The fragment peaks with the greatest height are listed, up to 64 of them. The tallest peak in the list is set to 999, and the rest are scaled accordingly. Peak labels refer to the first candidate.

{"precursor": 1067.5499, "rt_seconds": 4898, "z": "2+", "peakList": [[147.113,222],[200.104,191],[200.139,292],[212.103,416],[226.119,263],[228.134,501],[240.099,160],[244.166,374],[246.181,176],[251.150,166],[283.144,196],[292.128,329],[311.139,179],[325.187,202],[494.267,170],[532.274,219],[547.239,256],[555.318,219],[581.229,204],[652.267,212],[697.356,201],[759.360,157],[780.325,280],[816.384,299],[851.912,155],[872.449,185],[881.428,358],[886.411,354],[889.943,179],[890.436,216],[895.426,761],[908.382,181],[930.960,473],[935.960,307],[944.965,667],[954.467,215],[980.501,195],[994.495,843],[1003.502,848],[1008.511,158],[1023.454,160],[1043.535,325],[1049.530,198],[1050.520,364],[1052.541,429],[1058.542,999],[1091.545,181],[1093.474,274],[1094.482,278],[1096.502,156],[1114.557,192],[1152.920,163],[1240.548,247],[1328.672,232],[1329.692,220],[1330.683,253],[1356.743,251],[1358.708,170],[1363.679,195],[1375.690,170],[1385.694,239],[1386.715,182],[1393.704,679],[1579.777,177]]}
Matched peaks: y1 at 147.113, y2 at 246.181, y13 at 1393.704, y13(2+) at 697.356, y14 at 1579.777, y16(2+) at 889.943, y17(2+) at 954.467, b5 at 555.318, y13-18 at 1375.690, y16-17(2+) at 881.428, parent-18(2+) at 1058.542
Putative IDs:
1. LLEQAWPLSEAQVQASVVK and a potassium ion in place of a proton (+37.956 Da), position not fixed by the fragments: doubtful, 30%

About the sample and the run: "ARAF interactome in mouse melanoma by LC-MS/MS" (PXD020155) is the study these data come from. In terms of species, the sample is from Mus musculus. Conditions of this sample: strain: NRAS-mutated mouse melanoma cells; material: cultured melanoma cells; medium: HAM F-12 with 10% fetal bovine serum; extract: anti-ARAF immunoprecipitation, on-bead tryptic digest. Proteolysis was carried out with trypsin. For these measurements the instrument was Q Exactive HF-X and fragmentation was done by HCD.